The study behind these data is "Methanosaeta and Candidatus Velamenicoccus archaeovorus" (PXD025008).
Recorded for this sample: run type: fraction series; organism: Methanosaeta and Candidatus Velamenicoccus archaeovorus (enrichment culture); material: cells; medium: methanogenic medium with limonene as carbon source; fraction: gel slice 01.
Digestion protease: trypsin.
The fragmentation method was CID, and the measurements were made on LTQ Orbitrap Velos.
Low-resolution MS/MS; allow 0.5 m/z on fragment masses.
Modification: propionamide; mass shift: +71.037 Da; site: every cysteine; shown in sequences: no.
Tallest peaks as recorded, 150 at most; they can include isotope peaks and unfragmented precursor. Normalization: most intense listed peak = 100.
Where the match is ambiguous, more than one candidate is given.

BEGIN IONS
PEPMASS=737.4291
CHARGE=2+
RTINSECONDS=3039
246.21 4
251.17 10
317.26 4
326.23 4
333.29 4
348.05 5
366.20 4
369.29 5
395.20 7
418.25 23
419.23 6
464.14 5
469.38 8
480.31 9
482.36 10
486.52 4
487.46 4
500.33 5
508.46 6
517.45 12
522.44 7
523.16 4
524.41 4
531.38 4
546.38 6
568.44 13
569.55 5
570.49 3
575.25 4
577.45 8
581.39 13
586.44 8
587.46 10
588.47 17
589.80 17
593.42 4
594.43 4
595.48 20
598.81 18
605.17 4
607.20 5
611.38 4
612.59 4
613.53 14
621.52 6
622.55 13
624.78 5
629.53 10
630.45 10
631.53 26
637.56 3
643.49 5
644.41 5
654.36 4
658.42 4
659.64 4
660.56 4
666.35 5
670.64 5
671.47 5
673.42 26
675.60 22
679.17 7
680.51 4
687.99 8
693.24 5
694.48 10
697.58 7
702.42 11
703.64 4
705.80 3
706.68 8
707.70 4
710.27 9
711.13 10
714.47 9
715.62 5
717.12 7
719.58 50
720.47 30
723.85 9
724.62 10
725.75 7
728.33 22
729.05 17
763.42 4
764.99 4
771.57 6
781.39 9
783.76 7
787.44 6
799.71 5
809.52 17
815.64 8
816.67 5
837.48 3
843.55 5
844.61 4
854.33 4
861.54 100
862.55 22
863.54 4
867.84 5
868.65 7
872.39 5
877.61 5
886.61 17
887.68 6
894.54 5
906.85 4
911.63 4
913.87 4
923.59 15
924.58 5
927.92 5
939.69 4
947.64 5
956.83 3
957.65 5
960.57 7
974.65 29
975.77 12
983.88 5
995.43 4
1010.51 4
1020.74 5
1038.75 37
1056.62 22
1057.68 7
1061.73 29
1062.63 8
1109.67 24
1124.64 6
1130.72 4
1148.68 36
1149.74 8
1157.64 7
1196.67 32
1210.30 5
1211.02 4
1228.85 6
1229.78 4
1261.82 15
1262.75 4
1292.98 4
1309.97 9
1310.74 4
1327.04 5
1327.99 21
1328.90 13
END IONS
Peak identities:
246.21 y2+ +VK
317.26 y3+ +A
418.25 y4+ +T
517.45 y5+ +V
588.47 y6+ +A
675.60 y7+ +S
861.54 y9+ +EG
974.65 y10+ +I
1061.73 y11+ +S
1148.68 y12+ +S
1261.82 y13+ +L
631.53 y13++
613.53 b6+
886.61 b9+ +EGS
1056.62 b11+ +AV
1157.64 b12+ +T
1228.85 b13+ +A
658.42 y7-NH3+
714.47 y8-H2O+
843.55 y9-H2O+
1130.72 y12-H2O+
482.36 b5-H2O+
595.48 b6-H2O+
868.65 b9-H2O+
939.69 b10-H2O+
1038.75 b11-H2O+
419.23 y4+ isotope
715.62 y8-H2O+ isotope
862.55 y9+ isotope
887.68 b9+ isotope
975.77 y10+ isotope
1057.68 b11+ isotope
1062.63 y11+ isotope
1149.74 y12+ isotope
1229.78 b13+ isotope
1262.75 y13+ isotope
Best match: VLLSSIEGSAVTAVK (99%)
Monoisotopic mass: 1472.8450 Da
Precursor error: -0.9 ppm
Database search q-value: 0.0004
Residues the ladder does not order: V1-L2, E7-G8, V14-K15